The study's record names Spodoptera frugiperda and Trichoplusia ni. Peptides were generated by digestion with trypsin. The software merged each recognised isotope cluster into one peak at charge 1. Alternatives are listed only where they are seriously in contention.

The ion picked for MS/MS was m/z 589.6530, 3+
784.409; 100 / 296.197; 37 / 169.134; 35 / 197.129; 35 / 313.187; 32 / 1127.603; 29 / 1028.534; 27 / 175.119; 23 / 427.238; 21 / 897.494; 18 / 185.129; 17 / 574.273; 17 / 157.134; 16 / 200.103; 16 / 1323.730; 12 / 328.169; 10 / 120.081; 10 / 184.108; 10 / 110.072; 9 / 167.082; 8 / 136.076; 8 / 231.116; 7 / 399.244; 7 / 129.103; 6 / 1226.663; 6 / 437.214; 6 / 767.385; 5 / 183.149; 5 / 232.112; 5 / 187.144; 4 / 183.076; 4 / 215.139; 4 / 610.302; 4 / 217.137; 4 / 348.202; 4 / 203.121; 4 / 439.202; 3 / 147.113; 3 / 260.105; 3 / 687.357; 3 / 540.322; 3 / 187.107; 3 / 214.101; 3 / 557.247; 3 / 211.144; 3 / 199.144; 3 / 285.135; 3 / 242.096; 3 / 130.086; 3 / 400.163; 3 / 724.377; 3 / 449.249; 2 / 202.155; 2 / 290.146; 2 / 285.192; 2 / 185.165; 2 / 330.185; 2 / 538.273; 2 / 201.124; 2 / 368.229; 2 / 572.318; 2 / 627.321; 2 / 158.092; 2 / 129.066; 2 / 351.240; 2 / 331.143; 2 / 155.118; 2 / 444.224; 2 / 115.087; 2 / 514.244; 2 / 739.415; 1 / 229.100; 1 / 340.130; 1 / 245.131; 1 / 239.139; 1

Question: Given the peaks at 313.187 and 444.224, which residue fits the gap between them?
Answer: The gap amounts to 131.037; the matching residue is methionine (M) at residue mass 131.040.

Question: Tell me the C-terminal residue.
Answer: Arginine, R.

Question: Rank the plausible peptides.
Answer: IAQMPVVMIPIHFDR (very strong)

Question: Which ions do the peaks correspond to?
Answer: imm H (110.072), imm F (120.081), a2 (157.134), y1-NH3 (158.092), int. PV-CO (169.134), y1 (175.119), int. IP-CO (183.149), b2 (185.129), int. PV (197.129), int. VV (199.144), int. AQ (200.103), int. VM-CO (203.121), int. IP (211.144), int. MI-CO (217.137), int. MP (229.100), int. VM (231.116), int. QM-CO (232.112), int. MI (245.131), int. QM (260.105), int. HF (285.135), a3 (285.192), y2 (290.146), int. PVV (296.197), b3 (313.187), int. MPV (328.169), int. VVM (330.185), int. AQM (331.143), int. PIH (348.202), int. HFD (400.163), int. MPVV (427.238), y3 (437.214), b4 (444.224), y7(2+) (449.249), int. PVVMI (540.322), y4-NH3 (557.247), y4 (574.273), int. PIHFD (610.302), y5 (687.357), b7 (739.415), y6-NH3 (767.385), y6 (784.409), y7 (897.494), y8 (1028.534), y9 (1127.603), y10 (1226.663), y11 (1323.730)

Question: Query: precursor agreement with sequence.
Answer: The expected m/z is 589.6530, making the error 0.0 ppm.